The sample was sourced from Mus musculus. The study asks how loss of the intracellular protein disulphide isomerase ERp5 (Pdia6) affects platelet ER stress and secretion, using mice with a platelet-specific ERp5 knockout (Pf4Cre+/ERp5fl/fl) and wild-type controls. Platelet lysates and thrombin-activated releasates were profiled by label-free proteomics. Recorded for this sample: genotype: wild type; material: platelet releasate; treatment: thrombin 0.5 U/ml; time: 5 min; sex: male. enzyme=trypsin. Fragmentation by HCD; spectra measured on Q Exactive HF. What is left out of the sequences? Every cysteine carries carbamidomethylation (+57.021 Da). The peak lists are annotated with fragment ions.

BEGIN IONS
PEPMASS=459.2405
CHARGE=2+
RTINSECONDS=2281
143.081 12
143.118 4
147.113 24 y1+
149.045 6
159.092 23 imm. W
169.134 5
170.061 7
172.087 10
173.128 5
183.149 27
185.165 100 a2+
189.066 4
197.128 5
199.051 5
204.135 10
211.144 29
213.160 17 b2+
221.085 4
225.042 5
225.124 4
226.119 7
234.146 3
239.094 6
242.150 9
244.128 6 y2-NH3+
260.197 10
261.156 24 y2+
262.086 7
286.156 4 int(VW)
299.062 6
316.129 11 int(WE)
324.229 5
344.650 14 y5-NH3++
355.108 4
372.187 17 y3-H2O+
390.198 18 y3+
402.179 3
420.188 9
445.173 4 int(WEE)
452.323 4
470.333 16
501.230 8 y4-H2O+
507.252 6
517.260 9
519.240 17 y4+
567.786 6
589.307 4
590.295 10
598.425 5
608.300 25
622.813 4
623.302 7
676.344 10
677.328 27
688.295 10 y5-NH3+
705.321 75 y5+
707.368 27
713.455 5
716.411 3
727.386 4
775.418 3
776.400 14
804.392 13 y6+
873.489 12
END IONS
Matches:
1) LVWEENK (very high)
Modifications: none
Chemical formula: C42H64N10O13
Explained intensity: 48%
Organism: Mus musculus
Likely interfering peptide: LQTCCDKPLLK (3+), giving b2+ 242.150, y2+ 260.197, y4+ 470.333, y5+ 598.425, y6+ 713.455, y7+ 873.489